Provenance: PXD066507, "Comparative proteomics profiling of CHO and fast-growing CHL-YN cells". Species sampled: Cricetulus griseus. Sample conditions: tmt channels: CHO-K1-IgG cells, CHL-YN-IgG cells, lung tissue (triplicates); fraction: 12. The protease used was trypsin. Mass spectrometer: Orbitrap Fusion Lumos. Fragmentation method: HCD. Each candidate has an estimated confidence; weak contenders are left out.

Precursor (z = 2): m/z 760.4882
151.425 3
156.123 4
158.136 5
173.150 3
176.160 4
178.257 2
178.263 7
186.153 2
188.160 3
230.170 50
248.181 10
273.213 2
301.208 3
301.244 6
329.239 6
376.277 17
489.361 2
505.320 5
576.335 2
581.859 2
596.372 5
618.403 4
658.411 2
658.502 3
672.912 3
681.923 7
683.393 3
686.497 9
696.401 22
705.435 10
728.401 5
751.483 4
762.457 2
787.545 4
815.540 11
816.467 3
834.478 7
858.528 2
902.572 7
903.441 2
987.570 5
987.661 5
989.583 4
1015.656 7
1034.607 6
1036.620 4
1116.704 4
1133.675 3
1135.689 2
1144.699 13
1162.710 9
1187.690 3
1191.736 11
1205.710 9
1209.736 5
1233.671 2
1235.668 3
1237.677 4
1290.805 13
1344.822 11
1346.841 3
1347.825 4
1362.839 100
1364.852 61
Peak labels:
  230.17 tag ion
  301.24 a1
  329.24 b1
  376.28 y1
  505.32 y2
  596.37 y6++
  618.40 y3
  658.50 a2
  686.50 b2
  705.44 y4
  751.48 parent-H2O++
  787.55 a3
  815.54 b3
  816.47 y5-H2O
  834.48 y5
  902.57 b4
  987.66 a5
  1015.66 b5
  1116.70 a6
  1144.70 b6
  1191.74 y6
Match: (+229.16)-VK(+229.16)ESLEK(+229.16) [99%]
Elemental formula: C60[13C]12H125N12[15N]3O19
Precursor neutral mass: 1518.962 Da
Order not shown by the fragments: none